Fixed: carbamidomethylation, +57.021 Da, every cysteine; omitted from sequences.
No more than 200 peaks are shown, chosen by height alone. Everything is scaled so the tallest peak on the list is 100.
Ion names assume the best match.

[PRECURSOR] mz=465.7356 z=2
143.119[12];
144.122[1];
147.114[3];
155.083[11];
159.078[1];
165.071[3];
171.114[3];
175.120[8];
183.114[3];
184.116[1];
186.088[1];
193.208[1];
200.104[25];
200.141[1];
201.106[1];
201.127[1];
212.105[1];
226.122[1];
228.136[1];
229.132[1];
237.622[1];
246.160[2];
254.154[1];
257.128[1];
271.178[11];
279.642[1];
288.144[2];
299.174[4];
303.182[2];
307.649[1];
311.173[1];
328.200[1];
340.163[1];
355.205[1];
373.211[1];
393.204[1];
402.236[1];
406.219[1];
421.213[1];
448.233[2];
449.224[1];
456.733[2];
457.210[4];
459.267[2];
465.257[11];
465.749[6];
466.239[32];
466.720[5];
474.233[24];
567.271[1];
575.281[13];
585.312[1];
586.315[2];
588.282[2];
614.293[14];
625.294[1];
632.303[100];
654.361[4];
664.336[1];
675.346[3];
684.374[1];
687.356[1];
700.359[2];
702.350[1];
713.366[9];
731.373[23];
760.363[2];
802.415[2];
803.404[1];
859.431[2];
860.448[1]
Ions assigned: 175.120 [y1], 474.233 [y4], 575.281 [y5], 288.144 [y5^2], 632.303 [y6], 731.373 [y7], 802.415 [y8], 859.431 [y9], 200.104 [b3], 299.174 [b4], 457.210 [y4-NH3], 614.293 [y6-H2O], 307.649 [y6-H2O^2], 713.366 [y7-H2O], 421.213 [y9-H2O^2], 271.178 [a4], 456.733 [precursor-H2O^2], 143.119 [AV-CO internal], 159.078 [GT internal], 171.114 [AV internal], 228.136 [GAV internal], 144.122 [AV-CO internal M+1], 201.106 [b3 M+1]
Plausible peptides: {"AGAVGTP(+15.99)GER": "favoured"}
Neutral mass: 929.457 Da

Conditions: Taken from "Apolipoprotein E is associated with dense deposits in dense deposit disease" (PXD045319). The sample was sourced from Homo sapiens. The sample: material: laser-microdissected glomeruli (FFPE kidney biopsy); clinical group: C3 glomerulonephritis. The protein sample was treated with trypsin for digestion.